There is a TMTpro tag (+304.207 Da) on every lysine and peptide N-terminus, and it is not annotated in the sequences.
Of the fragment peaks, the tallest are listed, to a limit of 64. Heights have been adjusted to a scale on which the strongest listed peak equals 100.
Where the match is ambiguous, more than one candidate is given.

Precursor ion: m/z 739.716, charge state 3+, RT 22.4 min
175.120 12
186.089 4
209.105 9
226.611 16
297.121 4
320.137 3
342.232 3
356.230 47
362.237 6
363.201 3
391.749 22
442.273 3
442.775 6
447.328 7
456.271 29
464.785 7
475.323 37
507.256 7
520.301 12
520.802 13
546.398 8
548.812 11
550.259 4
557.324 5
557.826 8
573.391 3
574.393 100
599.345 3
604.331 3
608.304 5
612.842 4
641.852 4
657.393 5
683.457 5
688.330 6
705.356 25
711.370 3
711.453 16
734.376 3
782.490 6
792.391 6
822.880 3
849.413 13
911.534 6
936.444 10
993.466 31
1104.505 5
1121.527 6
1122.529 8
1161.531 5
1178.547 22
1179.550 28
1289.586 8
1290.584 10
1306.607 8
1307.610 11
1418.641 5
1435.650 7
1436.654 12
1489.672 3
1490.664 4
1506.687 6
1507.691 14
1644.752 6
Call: GLVHAEQGQGSGSPTGSSTR
Probability: 99%
Calculated mass: 2216.1106 Da | Explained intensity: 83% | Bond coverage: 17 of 19 | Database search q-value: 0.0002 | Protein match: Mitochondrial potassium channel (Ccdc51, Q3URS9) | Protein's organism: Mus musculus | Measured neutral mass: 2216.126 Da | Order taken from the database: G16-S17, S18-T19
Ions assigned: 175.120 y1; 186.089 internal QG; 209.105 internal HA; 356.230 b4(2+); 362.237 b1; 363.201 y3; 391.749 b5(2+); 447.328 a2; 456.271 b6(2+); 475.323 b2; 507.256 y5; 520.301 b7(2+); 520.802 b7(2+) iso1; 546.398 a3; 548.812 b8(2+); 574.393 b3; 604.331 b9-17(2+); 608.304 y6; 612.842 b9(2+); 683.457 a4; 688.330 y7-17; 705.356 y7; 711.453 b4; 782.490 b5; 792.391 y8; 849.413 y9; 911.534 b6; 936.444 y10; 993.466 y11; 1104.505 y12-17; 1121.527 y12; 1122.529 y12 iso1; 1161.531 y13-17; 1178.547 y13; 1179.550 y13 iso1; 1289.586 y14-17; 1290.584 y14-17 iso1; 1306.607 y14; 1307.610 y14 iso1; 1435.650 y15; 1489.672 y16-17; 1490.664 y16-17 iso1; 1506.687 y16

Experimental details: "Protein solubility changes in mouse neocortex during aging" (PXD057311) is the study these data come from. The material is from Mus musculus. Sample conditions: run type: fraction series; material: neocortex; fraction: basic pH fraction 54. The digest was prepared with trypsin. Instrument: Orbitrap Exploris 480, HCD.